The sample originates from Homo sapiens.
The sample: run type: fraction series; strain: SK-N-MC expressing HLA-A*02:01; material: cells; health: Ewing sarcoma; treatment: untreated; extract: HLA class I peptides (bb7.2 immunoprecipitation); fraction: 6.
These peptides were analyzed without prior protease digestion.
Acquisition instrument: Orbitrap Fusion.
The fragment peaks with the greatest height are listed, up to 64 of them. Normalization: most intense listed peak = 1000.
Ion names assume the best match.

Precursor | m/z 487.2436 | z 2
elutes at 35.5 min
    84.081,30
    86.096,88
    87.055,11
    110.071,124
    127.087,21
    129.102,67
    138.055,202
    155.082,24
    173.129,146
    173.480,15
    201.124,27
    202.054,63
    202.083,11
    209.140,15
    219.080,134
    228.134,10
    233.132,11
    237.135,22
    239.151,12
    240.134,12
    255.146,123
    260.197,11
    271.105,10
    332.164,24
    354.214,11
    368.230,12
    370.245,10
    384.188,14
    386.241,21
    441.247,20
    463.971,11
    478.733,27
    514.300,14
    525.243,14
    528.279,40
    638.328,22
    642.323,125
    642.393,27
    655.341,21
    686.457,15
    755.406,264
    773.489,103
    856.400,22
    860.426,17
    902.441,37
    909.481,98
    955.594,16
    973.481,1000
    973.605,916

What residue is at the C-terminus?
V, that is, valine.

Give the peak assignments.
- 255.146: y2
- 354.214: y3
- 441.247: y4
- 528.279: y5
- 642.323: y6
- 755.406: y7
- 902.441: y8
- 219.080: b2
- 332.164: b3
- 856.400: b8
- 237.135: y2-H2O
- 155.082: b2-CH4SO
- 655.341: b7-CH4SO
- 478.733: precursor-NH3++
- 973.481: precursor
- 86.096: imm. L/I
- 87.055: imm. N
- 110.071: imm. H

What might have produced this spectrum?
  AM[+15.9949]INSSVHV: 99%

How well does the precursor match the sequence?
The calculated m/z comes out at 487.2422, for an error of +2.9 ppm.

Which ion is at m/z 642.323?
Identity of m/z 642.323: y6 - the last 6 residues (NSSVHV), charge 1+.